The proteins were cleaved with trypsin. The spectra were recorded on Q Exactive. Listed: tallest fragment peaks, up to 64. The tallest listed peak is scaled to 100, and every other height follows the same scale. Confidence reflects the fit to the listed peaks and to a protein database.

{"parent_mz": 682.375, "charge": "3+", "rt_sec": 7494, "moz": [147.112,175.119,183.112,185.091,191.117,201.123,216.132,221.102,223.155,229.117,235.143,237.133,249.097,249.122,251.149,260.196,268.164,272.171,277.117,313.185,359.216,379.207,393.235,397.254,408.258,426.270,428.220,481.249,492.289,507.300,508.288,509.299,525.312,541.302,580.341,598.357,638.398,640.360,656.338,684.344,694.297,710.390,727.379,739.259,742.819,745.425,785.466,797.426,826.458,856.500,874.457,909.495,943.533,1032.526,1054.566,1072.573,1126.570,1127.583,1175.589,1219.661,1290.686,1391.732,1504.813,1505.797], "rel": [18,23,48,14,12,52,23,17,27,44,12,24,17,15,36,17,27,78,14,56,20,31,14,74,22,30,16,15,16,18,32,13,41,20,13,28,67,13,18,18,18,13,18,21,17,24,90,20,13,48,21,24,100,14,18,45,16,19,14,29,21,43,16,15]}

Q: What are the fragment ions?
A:
  147.112 y1 +K
  260.196 y2 +I
  397.254 y3 +H
  525.312 y4 +Q
  638.398 y5 +L
  785.466 y6 +F
  393.235 y6²⁺
  856.500 y7 +A
  943.533 y8 +S
  1072.573 y9 +E
  1290.686 y11 +AF
  1391.732 y12 +T
  1504.813 y13 +I
  229.117 b2 +LD
  541.302 b5 +PSK
  826.458 b8 +ITA
  507.300 y4-H2O
  508.288 y4-NH3
  1054.566 y9-H2O
  201.123 a2
  185.091 internal-PS
  216.132 internal-SK
  223.155 internal-HI-CO
  249.122 internal-FE-CO
  251.149 internal-HI
  277.117 internal-FE
  313.185 internal-PSK
  379.207 internal-LQH
  426.270 internal-PSKI
  492.289 internal-LQHI
  598.357 internal-PSKITA

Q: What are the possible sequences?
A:
  LDPSKITAFESAFLQHIK - confident, 99%

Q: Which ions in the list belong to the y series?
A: y1, y2, y3, y4, y5, y6, y7, y8, y9, y11, y12 and y13.

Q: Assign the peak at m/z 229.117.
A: m/z 229.117 corresponds to b2, i.e. the first 2 residues (LD), charge 1+.

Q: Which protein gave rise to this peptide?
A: ATP synthase subunit alpha (MEDL_55948, A0A8S3UNN8), residues 498 to 515; number of other genes with the same peptide: 1.

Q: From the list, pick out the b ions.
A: b2, b5 and b8.